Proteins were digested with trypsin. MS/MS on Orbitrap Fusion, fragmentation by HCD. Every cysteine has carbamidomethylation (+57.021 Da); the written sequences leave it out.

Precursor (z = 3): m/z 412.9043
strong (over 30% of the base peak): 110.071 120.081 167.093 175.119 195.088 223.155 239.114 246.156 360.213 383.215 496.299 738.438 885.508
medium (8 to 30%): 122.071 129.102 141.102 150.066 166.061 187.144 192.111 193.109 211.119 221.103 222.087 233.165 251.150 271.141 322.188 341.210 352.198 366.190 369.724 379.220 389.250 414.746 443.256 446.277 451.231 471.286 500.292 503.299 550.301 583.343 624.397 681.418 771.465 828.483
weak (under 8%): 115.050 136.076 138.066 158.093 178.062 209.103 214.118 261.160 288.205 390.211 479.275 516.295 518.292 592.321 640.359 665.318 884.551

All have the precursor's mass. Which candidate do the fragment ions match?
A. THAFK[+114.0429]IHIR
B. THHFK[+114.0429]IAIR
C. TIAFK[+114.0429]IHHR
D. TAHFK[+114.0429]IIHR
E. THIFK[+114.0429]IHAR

Selected: E, THIFK[+114.0429]IHAR. Matched ions (b and y): 3 for A, 3 for B, 1 for C, 1 for D and 11 for E.

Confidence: very strong, 99%
Labelled peaks: y1 175.119, y2 246.156, y3 383.215, y3^2+ 192.111, y4 496.299, y5 738.438, y5^2+ 369.724, y6 885.508, y6^2+ 443.256, y8^3+ 379.220, b2 239.114, b3 352.198, y1-NH3 158.093, y3-NH3 366.190, y4-NH3 479.275, b2-H2O 221.103, a2 211.119, internal-HA 209.103, internal-HI-CO 223.155, internal-IF-CO 233.165, internal-HI 251.150, internal-IF 261.160, internal-IHA 322.188, internal-FK[+114.0429] 390.211, internal-IFK[+114.0429] 503.299, internal-HIFK[+114.0429] 640.359, H immonium 110.071, F immonium 120.081